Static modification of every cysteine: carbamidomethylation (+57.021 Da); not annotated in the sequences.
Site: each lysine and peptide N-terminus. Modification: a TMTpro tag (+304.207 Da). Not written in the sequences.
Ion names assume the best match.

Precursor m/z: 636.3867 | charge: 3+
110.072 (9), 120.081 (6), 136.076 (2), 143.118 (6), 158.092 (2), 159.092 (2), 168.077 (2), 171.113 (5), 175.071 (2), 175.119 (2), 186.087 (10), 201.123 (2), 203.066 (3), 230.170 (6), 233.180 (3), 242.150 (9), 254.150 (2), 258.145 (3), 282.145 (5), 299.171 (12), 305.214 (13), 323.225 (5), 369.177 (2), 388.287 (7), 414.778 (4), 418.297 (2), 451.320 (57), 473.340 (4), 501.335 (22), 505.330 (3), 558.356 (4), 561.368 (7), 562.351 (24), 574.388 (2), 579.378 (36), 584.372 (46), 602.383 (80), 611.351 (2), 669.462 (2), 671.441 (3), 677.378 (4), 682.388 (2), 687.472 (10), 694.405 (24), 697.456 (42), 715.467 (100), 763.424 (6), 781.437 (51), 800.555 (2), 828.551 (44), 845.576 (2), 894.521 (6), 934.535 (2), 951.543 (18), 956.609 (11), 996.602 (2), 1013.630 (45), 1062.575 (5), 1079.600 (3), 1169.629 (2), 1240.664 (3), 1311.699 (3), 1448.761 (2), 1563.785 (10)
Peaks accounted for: y1 451.32 | y2 579.38 | y3 694.41 | y4 781.44 | y5 894.52 | y6 951.54 | y7 1079.60 | b2 501.34 | b3 602.38 | b4 715.47 | b5 828.55 | b6 956.61 | b7 1013.63 | y2-H2O 561.37 | y2-NH3 562.35 | y3-NH3 677.38 | y4-H2O 763.42 | y7-NH3 1062.58 | b3-H2O 584.37 | b4-H2O 697.46 | b7-NH3 996.60 | a2 473.34 | a3 574.39 | a4 687.47 | a5 800.56 | int(GL-CO) 143.12 | int(QG-CO) 158.09 | int(GL) 171.11 | int(SD-CO) 175.07 | int(QG) 186.09 | int(VT) 201.12 | int(SD) 203.07 | int(LQ) 242.15 | int(GLS) 258.15 | int(LQG) 299.17 | whole tag 305.21
Peptide: PVTILQGLSDQK (0.99)
Modifications: only the fixed ones
Error: -0.1 ppm
Share of listed intensity explained: 88%
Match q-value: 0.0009
Source protein: Titin (TTN, A0A9F5I8Y1)
Protein positions: 2334-2345
Taxon: Python bivittatus
Observed mass: 1906.138 Da
Stretches of unproven order: P1-V2

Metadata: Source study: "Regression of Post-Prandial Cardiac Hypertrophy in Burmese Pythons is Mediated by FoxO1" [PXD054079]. Taxon: Python bivittatus. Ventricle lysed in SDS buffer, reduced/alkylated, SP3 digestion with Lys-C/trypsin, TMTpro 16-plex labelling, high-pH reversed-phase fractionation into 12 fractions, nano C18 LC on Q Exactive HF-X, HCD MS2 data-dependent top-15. Sample conditions: material: heart ventricle tissue; mixed: pooled feeding timepoints (TMT multiplex). The peptides come from proteins digested with trypsin. The measurements were made on Q Exactive HF-X. Peaks come from MaxQuant's processed lists, in which most multiply charged fragments are given as 1+.